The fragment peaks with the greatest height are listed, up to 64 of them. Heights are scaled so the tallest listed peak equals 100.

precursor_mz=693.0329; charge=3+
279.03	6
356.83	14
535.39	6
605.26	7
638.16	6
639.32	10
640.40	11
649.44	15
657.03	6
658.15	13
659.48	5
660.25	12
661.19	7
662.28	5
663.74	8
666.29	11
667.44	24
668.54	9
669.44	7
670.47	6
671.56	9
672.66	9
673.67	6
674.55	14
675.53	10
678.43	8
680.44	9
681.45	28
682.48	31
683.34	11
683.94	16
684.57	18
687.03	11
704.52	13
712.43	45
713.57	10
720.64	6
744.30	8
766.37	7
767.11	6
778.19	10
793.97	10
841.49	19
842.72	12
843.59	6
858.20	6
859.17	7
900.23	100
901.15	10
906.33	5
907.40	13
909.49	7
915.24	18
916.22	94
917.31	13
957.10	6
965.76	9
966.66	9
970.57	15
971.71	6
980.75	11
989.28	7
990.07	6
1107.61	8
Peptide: VFDEFK[+15.9949]P[+15.9949]LVEEPQNLIK
Confidence: 0.99
Also possible: n/a
Modified residues: oxidation on K6 and oxidation on P7; Molecular formula: C96H149N21O30; Explained intensity: 32%; From protein: Albumin (ALB, P02768); Location: 397-413; Protein's organism: Homo sapiens
Peaks accounted for: 356.83 y6++ | 535.39 y9++ | 638.16 b5 | 660.25 y16+++ | 674.55 b11-H2O++ | 712.43 y6 | 713.57 y6 iso1 | 720.64 y12++ | 793.97 y13++ | 841.49 y7 | 909.49 b15++ | 916.22 y15++ | 957.10 b16-H2O++ | 970.57 y8 | 971.71 y8 iso1 | 1107.61 b9

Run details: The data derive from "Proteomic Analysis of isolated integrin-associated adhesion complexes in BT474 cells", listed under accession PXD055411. The analysed material came from Homo sapiens. Sample details: strain: BT474; material: isolated integrin-associated adhesion complexes. Instrument = LTQ FT. Fragment masses are of low resolution, good to about 0.5 m/z.